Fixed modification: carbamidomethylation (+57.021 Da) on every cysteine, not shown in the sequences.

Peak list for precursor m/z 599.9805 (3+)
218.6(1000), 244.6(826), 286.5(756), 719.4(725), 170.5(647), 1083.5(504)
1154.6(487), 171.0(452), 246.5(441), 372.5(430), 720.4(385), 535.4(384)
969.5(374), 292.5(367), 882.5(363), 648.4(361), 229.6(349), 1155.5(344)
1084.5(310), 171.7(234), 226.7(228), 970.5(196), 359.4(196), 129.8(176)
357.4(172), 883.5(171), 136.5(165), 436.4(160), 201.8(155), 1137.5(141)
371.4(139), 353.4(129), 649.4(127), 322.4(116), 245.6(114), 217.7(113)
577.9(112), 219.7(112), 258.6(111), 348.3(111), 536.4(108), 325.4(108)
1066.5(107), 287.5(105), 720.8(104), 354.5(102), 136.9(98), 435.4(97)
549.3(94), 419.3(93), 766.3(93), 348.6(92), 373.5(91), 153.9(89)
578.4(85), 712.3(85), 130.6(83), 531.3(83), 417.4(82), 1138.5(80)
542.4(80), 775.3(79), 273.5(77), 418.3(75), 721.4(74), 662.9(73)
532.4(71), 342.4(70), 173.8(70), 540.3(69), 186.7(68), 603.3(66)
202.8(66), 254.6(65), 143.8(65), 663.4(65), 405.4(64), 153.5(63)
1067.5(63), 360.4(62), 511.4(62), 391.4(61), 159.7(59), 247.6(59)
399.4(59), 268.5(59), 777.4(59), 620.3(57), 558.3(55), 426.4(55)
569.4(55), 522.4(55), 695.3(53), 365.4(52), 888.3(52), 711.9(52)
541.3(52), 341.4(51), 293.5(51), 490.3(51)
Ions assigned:
y3 372.5
y3^2 186.7
y4 535.4
y5 648.4
y6 719.4
y7 882.5
y8 969.5
y9 1083.5
y9^2 542.4
y10 1154.6
y10^2 577.9
y12^2 662.9
y13^2 720.8
b3 359.4
b5 531.3
b10^2 540.3
y3 13C 373.5
y4 13C 536.4
y5 13C 649.4
y7 13C 883.5
y8 13C 970.5
y9 13C 1084.5
y10 13C 1155.5
Possible identities:
#1 NMIDGLANSYALYKPK (99%)
Modified residues: none
Molecular formula: C81H128N20O24S
Monoisotopic mass: 1796.9131 Da
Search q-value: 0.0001
Protein: Nitrogenase molybdenum-iron protein beta chain (nifK, O84930)
Protein positions: 129-144
Species: Trichodesmium erythraeum
Residues whose order the peaks leave open: N1-I3, K14-K16

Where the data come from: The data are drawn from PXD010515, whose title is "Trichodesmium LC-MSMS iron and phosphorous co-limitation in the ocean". This sample is of Trichodesmium erythraeum IMS101 origin. Conditions of this sample: strain: IMS101. Cleaved with trypsin. Instrument for these spectra: Orbitrap Fusion. Fragments were measured at unit resolution, so match them within 0.5 m/z.